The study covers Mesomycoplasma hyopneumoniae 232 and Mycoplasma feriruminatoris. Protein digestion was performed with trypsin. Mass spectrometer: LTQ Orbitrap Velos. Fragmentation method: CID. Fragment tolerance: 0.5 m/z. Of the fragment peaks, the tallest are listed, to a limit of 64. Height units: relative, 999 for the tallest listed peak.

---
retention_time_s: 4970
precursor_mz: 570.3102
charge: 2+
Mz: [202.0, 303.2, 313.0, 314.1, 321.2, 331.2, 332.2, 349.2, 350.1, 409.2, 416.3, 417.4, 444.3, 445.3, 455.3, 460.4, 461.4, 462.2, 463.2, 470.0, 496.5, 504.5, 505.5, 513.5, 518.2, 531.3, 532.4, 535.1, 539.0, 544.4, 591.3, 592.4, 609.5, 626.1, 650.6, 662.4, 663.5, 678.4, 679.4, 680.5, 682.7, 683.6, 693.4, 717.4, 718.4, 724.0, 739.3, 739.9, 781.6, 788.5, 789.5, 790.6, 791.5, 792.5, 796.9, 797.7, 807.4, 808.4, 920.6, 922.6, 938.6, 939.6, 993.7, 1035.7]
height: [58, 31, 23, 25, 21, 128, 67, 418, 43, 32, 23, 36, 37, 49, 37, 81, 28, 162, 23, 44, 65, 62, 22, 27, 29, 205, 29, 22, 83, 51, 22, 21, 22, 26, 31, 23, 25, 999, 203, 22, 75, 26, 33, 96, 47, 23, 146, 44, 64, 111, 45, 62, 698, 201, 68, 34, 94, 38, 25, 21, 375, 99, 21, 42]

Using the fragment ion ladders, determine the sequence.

Precursor record: m/z 570.3102 | charge 2+ | neutral mass 1138.606 Da.

y ions read from the C-terminal end; the starting point is water plus a proton (19.018):
y? 460.4: +441.4 = a gap that this step does not resolve
y? 531.3: +70.9 = A
y? 678.4: +147.1 = F
y? 791.5: +113.1 = L/I
y? 938.6: +147.1 = F
Subtract the last y ion from the whole peptide (MH+): 201.0 = possibly N + S

The b ladder begins at 1.007 (a proton) and is read from the N-terminus:
b2 202.0: +201.0 = possibly N + S
b3 349.2: +147.2 = F
b4 462.2: +113.0 = L/I
b5 609.5: +147.3 = F
b? 922.6: +313.1 = a gap that this step does not resolve
b? 993.7: +71.1 = A
Spacing between the final b ion and MH+ minus water: 127.9 = K/Q

Joining the ladders at b 922.6 and y 460.4: 242.4 = possibly E + L/I, or K/Q + N

Together the steps give <gap 201.0>FLFA<gap 242.4>A(K/Q), with each open stretch written as its mass. Each L may be isoleucine.

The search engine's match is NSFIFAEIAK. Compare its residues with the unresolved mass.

201.0: NS, 201.075 by calculation
242.4: EI, 242.127 by calculation
The whole peptide comes to 1138.602 Da, against 1138.606 measured.

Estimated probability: 99%
Fragment matches:
- 202.0: b2+
- 321.2: a3+
- 331.2: b3-H2O+ or y3+
- 349.2: b3+
- 350.1: b3+ isotope
- 444.3: b4-H2O+
- 445.3: b4-NH3+
- 460.4: y4+
- 461.4: y4+ isotope
- 462.2: b4+
- 463.2: b4+ isotope
- 531.3: y5+
- 532.4: y5+ isotope
- 591.3: b5-H2O+
- 609.5: b5+
- 662.4: b6-H2O+
- 678.4: y6+
- 679.4: y6+ isotope
- 791.5: y7+
- 792.5: y7+ isotope
- 920.6: y8-H2O+
- 922.6: b8+
- 938.6: y8+
- 939.6: y8+ isotope
- 993.7: b9+